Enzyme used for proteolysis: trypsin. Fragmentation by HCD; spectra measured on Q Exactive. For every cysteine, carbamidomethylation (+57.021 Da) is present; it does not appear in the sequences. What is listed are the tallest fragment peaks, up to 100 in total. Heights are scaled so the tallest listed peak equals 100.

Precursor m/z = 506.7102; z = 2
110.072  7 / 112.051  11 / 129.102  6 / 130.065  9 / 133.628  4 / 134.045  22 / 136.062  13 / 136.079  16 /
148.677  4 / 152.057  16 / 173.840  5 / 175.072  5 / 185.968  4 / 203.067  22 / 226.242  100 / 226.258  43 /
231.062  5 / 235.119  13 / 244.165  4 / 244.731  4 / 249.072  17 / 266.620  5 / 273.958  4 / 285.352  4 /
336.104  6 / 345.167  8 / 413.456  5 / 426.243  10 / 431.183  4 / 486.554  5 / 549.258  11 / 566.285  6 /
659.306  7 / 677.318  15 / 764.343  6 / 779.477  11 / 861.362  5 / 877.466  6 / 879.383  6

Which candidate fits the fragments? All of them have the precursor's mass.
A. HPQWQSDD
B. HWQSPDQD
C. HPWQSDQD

A (HPQWQSDD). For the b and y ions, the match counts are 8 for A, 2 for B and 4 for C.

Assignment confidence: near certain
Assigned peaks:
134.045  y1
249.072  y2
677.318  b5
235.119  b2
549.258  b4
345.167  b3-H2O
659.306  b5-H2O
110.072  Imm-H
336.104  y3
879.383  b7
764.343  b6
231.062  y2-H2O
861.362  b7-H2O
266.620  b4-NH3²⁺
431.183  b7-H2O²⁺